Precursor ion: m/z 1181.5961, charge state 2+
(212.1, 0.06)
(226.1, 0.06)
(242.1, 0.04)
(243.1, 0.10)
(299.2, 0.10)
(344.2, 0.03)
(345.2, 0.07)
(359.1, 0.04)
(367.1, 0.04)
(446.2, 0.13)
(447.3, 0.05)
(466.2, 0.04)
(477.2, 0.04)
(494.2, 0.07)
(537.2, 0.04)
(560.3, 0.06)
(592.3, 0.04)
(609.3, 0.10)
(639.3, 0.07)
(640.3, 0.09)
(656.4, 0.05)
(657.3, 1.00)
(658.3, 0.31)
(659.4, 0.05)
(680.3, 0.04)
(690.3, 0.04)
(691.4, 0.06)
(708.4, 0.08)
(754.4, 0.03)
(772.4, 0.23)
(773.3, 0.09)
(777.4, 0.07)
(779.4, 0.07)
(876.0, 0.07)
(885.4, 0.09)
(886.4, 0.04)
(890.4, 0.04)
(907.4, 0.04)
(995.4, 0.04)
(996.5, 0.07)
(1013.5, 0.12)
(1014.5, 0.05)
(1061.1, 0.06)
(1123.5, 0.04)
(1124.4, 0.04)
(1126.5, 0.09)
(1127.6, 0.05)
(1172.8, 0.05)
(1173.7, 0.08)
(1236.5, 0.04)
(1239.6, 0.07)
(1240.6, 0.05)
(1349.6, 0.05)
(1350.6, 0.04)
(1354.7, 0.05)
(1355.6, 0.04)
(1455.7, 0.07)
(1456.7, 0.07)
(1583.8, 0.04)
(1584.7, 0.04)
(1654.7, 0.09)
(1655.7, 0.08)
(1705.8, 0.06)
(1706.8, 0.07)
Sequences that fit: {"NQK[Label:13C(6)15N(2)]DDVAQTDLLQIDPNFGSK[Label:13C(6)15N(2)]": "near certain, 99%"}
Mods: a heavy SILAC label on K3 and a heavy SILAC label on K21
Elemental formula: C88[13C]12H160N24[15N]4O37
Precursor error: -0.3 ppm
Matched intensity: 88%
From protein: Amino acid transporter heavy chain SLC3A2 (SLC3A2, P08195)
Position in protein: 267-287
Protein's organism: Homo sapiens
Observed mass: 2361.178 Da
Order not shown by the fragments: N1-Q2, K3-D4, S20-K21
Peak identities: 226.1 (b2-NH3); 242.1 (y2); 243.1 (b2); 299.2 (y3); 446.2 (y4); 447.3 (y4 isotope); 466.2 (a4); 477.2 (b4-NH3); 494.2 (b4); 560.3 (y5); 592.3 (b5-NH3); 609.3 (b5); 639.3 (y6-H2O); 640.3 (y6-NH3); 657.3 (y6); 658.3 (y6 isotope); 680.3 (a6); 690.3 (b6-H2O); 691.4 (b6-NH3); 708.4 (b6); 754.4 (y7-H2O); 772.4 (y7); 773.3 (y7 isotope); 779.4 (b7); 885.4 (y8); 886.4 (y8 isotope); 890.4 (b8-NH3); 907.4 (b8); 995.4 (y9-H2O); 996.5 (y9-NH3); 1013.5 (y9); 1014.5 (y9 isotope); 1123.5 (b10); 1124.4 (b10 isotope); 1126.5 (y10); 1127.6 (y10 isotope); 1172.8 (prec-H2O++); 1236.5 (b11); 1239.6 (y11); 1240.6 (y11 isotope); 1349.6 (b12); 1350.6 (b12 isotope); 1354.7 (y12); 1355.6 (y12 isotope); 1455.7 (y13); 1456.7 (y13 isotope); 1583.8 (y14); 1584.7 (y14 isotope); 1654.7 (y15); 1655.7 (y15 isotope); 1705.8 (b15); 1706.8 (b15 isotope)

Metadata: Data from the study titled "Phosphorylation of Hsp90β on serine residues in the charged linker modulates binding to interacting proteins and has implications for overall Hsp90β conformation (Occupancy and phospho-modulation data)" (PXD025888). In terms of species, the sample is from Homo sapiens. Human Hsp90β phosphorylation at two linker serines was measured in cultured cell lines by targeted mass spectrometry, and compared across stresses, drugs and cellular compartments. Wild type and a non-phosphorylatable double alanine mutant were also compared for interacting proteins. MS instrument: Orbitrap Fusion. The fragment scans are low resolution (about ±0.5 m/z).